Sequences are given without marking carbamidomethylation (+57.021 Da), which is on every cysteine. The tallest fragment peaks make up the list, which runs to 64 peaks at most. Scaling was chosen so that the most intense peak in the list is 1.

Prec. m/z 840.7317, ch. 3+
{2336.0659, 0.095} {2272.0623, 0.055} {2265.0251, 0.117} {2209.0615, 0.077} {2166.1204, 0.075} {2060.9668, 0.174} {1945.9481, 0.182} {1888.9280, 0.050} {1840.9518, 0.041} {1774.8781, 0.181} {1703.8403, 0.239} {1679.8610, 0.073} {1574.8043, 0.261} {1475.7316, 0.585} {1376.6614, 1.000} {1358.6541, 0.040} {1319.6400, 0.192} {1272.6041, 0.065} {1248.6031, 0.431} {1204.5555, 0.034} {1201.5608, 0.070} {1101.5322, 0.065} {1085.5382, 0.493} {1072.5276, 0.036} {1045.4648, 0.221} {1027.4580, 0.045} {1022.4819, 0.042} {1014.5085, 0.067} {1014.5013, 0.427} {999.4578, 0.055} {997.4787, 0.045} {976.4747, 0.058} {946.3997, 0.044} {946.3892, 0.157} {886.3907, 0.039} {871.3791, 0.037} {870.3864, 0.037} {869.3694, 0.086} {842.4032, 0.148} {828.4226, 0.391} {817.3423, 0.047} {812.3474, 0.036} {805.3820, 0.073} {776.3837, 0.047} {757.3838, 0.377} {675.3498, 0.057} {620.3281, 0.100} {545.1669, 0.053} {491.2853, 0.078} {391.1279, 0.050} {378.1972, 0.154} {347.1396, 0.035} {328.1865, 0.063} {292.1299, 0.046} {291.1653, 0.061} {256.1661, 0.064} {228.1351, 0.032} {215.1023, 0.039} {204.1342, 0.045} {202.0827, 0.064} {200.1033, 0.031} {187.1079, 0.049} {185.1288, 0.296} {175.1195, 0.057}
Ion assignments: 185.1288: b2, 187.1079: y2-17, 200.1033: internal-AAG, 204.1342: y2, 228.1351: internal-VGA, 256.1661: b3, 291.1653: y3, 292.1299: internal-GAY, 328.1865: internal-EVV, 347.1396: internal-AAGM(ox), 378.1972: y4, 391.1279: internal-AGM(ox)D, 491.2853: y5, 620.3281: y6, 757.3838: y7, 828.4226: y8, 946.3892: b10, 997.4787: y9-17, 1014.5013: y9, 1022.4819: y20-17^2, 1027.4580: b11-18, 1045.4648: b11, 1085.5382: y10, 1201.5608: b13, 1248.6031: y11, 1272.6041: b14, 1319.6400: y12, 1358.6541: y13-18, 1376.6614: y13, 1475.7316: y14, 1574.8043: y15, 1703.8403: y16, 1774.8781: y17, 1888.9280: y18, 1945.9481: y19, 2060.9668: y20, 2265.0251: y22, 2272.0623: y23-64, 2336.0659: y23
Candidate: IAAGM(ox)DGNAEVVGAYAWAHELSSGK
Reliability: very strong, 99%
Alternatives: -
Mods: oxidation on M5
Calculated monoisotopic mass: 2519.1751 Da
Matched intensity: 83%
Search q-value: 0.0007
Stretches of unproven order: I1-A2, G4-M5, G24-K25

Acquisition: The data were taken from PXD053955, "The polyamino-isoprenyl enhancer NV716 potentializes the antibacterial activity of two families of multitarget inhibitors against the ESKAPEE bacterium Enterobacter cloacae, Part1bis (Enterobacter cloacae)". This sample is of Enterobacter cloacae origin. Digestion enzyme: trypsin. Mass spectrometer: Q Exactive Plus. Peaks come from MaxQuant's processed lists, in which most multiply charged fragments are given as 1+.